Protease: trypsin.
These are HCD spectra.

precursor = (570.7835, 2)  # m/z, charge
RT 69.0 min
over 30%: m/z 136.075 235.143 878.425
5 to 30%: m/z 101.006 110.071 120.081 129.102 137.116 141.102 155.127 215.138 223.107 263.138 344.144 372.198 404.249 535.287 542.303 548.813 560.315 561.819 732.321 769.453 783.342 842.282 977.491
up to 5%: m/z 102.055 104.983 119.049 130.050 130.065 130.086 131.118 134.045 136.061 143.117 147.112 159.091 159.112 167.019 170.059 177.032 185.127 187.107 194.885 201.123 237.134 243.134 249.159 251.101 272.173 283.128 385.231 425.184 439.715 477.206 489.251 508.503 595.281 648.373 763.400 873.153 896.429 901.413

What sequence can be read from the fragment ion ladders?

Since the precursor at m/z 570.7835 has charge 2+, its neutral mass is 1139.552 Da.

Stepping through the y ions from the C-terminus, beginning from water plus a proton (19.018):
y1 147.112: +128.094 = K
y3 404.249: +257.137 = possibly E + K, or R + T
y4 535.287: +131.038 = M
y5 648.373: +113.086 = L/I
y6 763.400: +115.027 = D
y7 878.425: +115.025 = D
y8 977.491: +99.066 = V
Interval from the last y ion to the full peptide (MH+): 163.07 = Y

From these steps alone: YVDDLM{257.137}K. L stands for leucine or isoleucine, which have the same mass.

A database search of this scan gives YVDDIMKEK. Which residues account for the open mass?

- KE: calculated 257.138, observed 257.137
The whole peptide comes to 1139.553 Da, against 1139.552 measured.

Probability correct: 99%
Interpreted peaks: 147.112 -> y1+; 404.249 -> y3+; 535.287 -> y4+; 648.373 -> y5+; 763.400 -> y6+; 878.425 -> y7+; 439.715 -> y7++; 977.491 -> y8+; 489.251 -> y8++; 263.138 -> b2+; 129.102 -> y1-H2O+; 130.086 -> y1-NH3+; 235.143 -> a2+; 344.144 -> internal-DDI; 102.055 -> imm E; 136.075 -> imm Y